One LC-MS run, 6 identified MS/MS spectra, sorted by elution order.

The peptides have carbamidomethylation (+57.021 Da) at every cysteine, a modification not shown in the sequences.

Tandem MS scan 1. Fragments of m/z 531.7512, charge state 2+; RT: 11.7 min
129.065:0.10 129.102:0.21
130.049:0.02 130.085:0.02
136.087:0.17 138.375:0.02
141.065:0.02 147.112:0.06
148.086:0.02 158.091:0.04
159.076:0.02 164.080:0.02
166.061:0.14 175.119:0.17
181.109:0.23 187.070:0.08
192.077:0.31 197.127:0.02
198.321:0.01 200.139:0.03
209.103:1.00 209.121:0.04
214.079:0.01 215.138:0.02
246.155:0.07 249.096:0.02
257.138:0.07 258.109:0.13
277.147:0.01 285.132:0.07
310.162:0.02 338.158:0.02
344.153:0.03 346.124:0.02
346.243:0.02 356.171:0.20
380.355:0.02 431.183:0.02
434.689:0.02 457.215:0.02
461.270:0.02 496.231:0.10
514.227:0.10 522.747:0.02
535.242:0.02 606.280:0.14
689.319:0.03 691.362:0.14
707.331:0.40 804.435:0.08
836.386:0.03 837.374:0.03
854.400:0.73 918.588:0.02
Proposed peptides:
1) AHFTASSGER (prob. 99%)
Chemical formula: C44H67N15O16; Calculated monoisotopic mass: 1061.4890 Da; Matched intensity: 64%; Bonds covered: 6 of 9; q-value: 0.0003; Order taken from the database: S6-E9
Peak identities: 141.065 -> int AS-H2O; 158.091 -> y1-NH3; 159.076 -> int AS; 175.119 -> y1; 181.109 -> a2; 187.070 -> int GE; 209.103 -> b2; 257.138 -> int HF-CO; 285.132 -> int HF; 338.158 -> b3-H2O; 344.153 -> y3-NH3; 356.171 -> b3; 431.183 -> y4-NH3; 457.215 -> b4; 496.231 -> y9++; 522.747 -> p-H2O++; 535.242 -> y5; 606.280 -> y6; 689.319 -> y7-H2O; 707.331 -> y7; 836.386 -> y8-H2O; 837.374 -> y8-NH3; 854.400 -> y8

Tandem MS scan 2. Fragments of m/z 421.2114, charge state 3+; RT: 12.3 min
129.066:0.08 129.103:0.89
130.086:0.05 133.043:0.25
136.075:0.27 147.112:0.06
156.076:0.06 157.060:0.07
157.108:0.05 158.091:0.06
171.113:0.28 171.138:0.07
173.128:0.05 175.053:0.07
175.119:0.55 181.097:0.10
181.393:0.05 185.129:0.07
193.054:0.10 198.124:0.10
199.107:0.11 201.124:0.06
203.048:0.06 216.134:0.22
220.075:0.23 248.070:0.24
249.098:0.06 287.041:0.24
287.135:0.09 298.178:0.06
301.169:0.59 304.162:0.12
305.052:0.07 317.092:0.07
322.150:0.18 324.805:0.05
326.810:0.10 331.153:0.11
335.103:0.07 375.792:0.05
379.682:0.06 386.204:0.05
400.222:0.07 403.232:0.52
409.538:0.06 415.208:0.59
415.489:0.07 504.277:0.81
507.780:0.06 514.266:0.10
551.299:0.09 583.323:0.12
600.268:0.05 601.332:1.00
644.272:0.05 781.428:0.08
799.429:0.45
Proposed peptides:
1) CSSKPTPTVER (prob. 99%)
Chemical formula: C51H88N16O19S; Calculated monoisotopic mass: 1260.6132 Da; Matched intensity: 73%; Bonds covered: 9 of 10; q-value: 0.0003; Order taken from the database: P5-T6
Peak identities: 133.043 -> a1; 157.108 -> y1-H2O; 158.091 -> y1-NH3; 171.113 -> int PT-CO; 173.128 -> int TV-CO; 175.119 -> y1; 181.097 -> int PT-H2O; 198.124 -> int SK-H2O; 199.107 -> int PT; 201.124 -> int TV; 216.134 -> int SK; 220.075 -> a2; 248.070 -> b2; 287.135 -> y2-NH3; 298.178 -> int PTV; 301.169 -> y5++; 304.162 -> y2; 317.092 -> b3-H2O; 322.150 -> b6-H2O++; 331.153 -> b6++; 335.103 -> b3; 379.682 -> b7++; 386.204 -> y3-NH3; 400.222 -> y7++; 403.232 -> y3; 415.208 -> p-H2O+++; 504.277 -> y4; 507.780 -> y9++; 551.299 -> y10++; 583.323 -> y5-H2O; 601.332 -> y5; 644.272 -> b6-NH3; 781.428 -> y7-H2O; 799.429 -> y7

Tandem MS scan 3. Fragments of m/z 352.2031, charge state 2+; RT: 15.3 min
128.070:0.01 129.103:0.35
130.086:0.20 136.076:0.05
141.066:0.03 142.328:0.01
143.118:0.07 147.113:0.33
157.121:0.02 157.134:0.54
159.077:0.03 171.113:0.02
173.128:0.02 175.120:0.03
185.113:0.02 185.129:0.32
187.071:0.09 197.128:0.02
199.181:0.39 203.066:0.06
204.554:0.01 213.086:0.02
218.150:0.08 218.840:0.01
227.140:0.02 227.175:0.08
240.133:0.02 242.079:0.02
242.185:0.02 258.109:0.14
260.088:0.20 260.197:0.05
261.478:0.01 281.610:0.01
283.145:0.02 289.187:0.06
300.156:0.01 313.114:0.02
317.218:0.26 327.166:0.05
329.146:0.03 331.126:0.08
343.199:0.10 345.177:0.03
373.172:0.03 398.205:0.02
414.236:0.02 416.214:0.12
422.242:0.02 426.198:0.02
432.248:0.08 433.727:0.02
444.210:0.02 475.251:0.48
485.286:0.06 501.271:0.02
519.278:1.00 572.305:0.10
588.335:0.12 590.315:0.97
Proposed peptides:
1) LASDGLK (prob. 99%)
Chemical formula: C30H54N8O11; Calculated monoisotopic mass: 702.3912 Da; Matched intensity: 72%; Bonds covered: 6 of 6; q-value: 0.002; Order taken from the database: none
Peak identities: 129.103 -> y1-H2O; 130.086 -> y1-NH3; 141.066 -> int AS-H2O; 143.118 -> int GL-CO; 147.113 -> y1; 157.134 -> a2; 159.077 -> int AS; 171.113 -> int GL; 185.129 -> b2; 203.066 -> int SD; 242.079 -> int SDG-H2O; 242.185 -> y2-H2O; 260.088 -> int SDG; 260.197 -> y2; 317.218 -> y3; 331.126 -> int ASDG; 343.199 -> p-H2O++; 373.172 -> int SDGL; 414.236 -> y4-H2O; 416.214 -> a5; 426.198 -> b5-H2O; 432.248 -> y4; 444.210 -> b5; 501.271 -> y5-H2O; 519.278 -> y5; 572.305 -> y6-H2O; 590.315 -> y6

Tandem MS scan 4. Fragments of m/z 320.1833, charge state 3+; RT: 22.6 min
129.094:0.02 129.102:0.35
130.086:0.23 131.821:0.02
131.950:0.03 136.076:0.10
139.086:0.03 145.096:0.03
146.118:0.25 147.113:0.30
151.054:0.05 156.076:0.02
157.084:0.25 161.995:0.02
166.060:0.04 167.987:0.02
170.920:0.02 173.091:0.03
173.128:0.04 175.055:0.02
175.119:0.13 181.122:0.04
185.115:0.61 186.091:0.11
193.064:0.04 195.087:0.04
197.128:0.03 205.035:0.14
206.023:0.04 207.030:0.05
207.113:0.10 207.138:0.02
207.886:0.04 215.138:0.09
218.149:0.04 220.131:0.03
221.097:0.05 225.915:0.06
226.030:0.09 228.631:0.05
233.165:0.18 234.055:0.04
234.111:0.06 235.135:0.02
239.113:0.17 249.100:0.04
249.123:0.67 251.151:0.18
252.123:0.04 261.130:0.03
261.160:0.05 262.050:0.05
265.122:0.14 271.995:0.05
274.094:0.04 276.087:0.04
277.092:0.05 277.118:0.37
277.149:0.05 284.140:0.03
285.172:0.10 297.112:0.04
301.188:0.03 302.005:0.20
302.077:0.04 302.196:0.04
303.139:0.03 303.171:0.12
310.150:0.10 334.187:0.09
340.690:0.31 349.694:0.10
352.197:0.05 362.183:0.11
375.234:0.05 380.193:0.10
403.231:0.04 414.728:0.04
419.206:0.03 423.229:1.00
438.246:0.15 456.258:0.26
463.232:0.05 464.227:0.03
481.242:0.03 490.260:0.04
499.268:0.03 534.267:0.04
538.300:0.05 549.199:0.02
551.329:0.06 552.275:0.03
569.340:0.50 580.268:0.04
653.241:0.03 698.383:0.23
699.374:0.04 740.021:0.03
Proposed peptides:
1) IFEIHTAK (prob. 99%)
Chemical formula: C45H71N11O12; Calculated monoisotopic mass: 957.5284 Da; Matched intensity: 43%; Bonds covered: 6 of 7; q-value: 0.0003; Order taken from the database: H5-T6
Peak identities: 129.102 -> y1-H2O; 130.086 -> y1-NH3; 147.113 -> y1; 218.149 -> y2; 228.631 -> y4++; 233.165 -> a2; 261.160 -> b2; 285.172 -> y5++; 301.188 -> y3-H2O; 310.150 -> int HTA; 334.187 -> int IHT-H2O; 340.690 -> y6-H2O++; 349.694 -> y6++; 352.197 -> int IHT; 362.183 -> int EIH-H2O; 380.193 -> int EIH; 423.229 -> y7++; 438.246 -> y4-H2O; 456.258 -> y4; 481.242 -> int EIHT; 551.329 -> y5-H2O; 569.340 -> y5; 698.383 -> y6

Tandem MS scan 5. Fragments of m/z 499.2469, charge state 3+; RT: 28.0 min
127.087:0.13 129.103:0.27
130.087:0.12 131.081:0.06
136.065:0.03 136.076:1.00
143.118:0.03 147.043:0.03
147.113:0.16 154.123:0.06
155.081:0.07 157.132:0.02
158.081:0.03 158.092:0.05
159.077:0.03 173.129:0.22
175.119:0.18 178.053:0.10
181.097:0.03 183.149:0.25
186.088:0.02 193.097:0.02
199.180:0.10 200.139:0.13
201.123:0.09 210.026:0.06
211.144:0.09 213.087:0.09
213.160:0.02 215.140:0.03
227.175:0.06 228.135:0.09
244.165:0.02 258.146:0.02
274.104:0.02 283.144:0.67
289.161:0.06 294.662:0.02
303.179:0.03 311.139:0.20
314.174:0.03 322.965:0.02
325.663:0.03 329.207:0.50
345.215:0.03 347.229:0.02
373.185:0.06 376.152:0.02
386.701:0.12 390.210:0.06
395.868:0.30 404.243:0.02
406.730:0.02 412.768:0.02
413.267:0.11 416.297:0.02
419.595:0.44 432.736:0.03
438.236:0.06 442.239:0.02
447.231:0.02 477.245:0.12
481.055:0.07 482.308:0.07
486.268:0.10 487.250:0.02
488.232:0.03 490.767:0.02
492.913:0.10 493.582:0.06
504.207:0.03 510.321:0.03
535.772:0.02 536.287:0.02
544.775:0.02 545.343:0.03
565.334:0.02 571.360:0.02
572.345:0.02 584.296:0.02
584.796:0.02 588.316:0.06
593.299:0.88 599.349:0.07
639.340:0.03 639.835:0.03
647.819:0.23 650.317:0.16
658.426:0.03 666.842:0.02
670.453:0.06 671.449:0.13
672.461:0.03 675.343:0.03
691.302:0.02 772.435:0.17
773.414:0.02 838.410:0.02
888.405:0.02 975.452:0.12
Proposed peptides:
1) YFPISTHPDYQK (prob. 99%)
Chemical formula: C71H98N16O20; Calculated monoisotopic mass: 1494.7143 Da; Matched intensity: 43%; Bonds covered: 7 of 11; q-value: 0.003; Order taken from the database: S5-H7, P8-D9, Y10-Q11
Peak identities: 129.103 -> y1-H2O; 130.087 -> y1-NH3; 136.076 -> Imm-Y; 147.113 -> y1; 258.146 -> y2-NH3; 283.144 -> a2; 311.139 -> b2; 325.663 -> y5++; 376.152 -> int PDY; 395.868 -> y10+++; 438.236 -> y3; 488.232 -> y8++; 504.207 -> int PDYQ; 535.772 -> y9-H2O++; 536.287 -> int PISTH; 544.775 -> y9++; 584.296 -> y10-H2O++; 584.796 -> y10-H2O++ M+1; 593.299 -> y10++; 650.317 -> y5; 666.842 -> y11++; 975.452 -> y8

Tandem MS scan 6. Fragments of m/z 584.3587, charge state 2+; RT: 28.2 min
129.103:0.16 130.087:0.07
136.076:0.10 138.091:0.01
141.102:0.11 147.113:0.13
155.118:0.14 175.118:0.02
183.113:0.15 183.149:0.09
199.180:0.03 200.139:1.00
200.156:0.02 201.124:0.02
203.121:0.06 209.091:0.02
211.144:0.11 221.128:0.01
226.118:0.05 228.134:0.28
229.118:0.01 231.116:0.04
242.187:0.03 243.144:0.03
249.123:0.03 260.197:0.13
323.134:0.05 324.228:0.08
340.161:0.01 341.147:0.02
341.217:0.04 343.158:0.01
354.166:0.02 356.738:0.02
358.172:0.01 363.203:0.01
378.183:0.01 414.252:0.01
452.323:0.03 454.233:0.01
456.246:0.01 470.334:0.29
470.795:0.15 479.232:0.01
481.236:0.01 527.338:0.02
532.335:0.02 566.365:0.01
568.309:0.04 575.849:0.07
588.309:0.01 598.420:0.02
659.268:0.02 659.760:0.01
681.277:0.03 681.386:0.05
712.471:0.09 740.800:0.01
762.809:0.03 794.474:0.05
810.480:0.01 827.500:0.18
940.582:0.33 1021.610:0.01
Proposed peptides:
1) NILDNKPILK (prob. 99%)
Chemical formula: C53H94N14O15; Calculated monoisotopic mass: 1166.7023 Da; Matched intensity: 73%; Bonds covered: 7 of 9; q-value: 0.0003; Order taken from the database: N5-K6, P7-I8
Peak identities: 129.103 -> y1-H2O; 130.087 -> y1-NH3; 147.113 -> y1; 183.149 -> int PI-CO; 200.139 -> a2; 201.124 -> int LD-CO; 211.144 -> int PI; 228.134 -> b2; 229.118 -> int LD; 242.187 -> y2-H2O; 243.144 -> int NK; 260.197 -> y2; 324.228 -> int PIL; 341.217 -> b3; 356.738 -> y6++; 358.172 -> int DNK; 414.252 -> y7++; 452.323 -> y4-H2O; 456.246 -> b4; 470.334 -> y4; 470.795 -> y8++; 527.338 -> y9++; 575.849 -> p-NH3++; 712.471 -> y6; 810.480 -> y7-NH3; 827.500 -> y7; 940.582 -> y8; 1021.610 -> b9

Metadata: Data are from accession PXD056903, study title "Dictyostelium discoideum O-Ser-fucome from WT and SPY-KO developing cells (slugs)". The sample was taken from Dictyostelium discoideum. The sample was digested using trypsin. Spectra were acquired by HCD fragmentation; the instrument was Q Exactive Plus.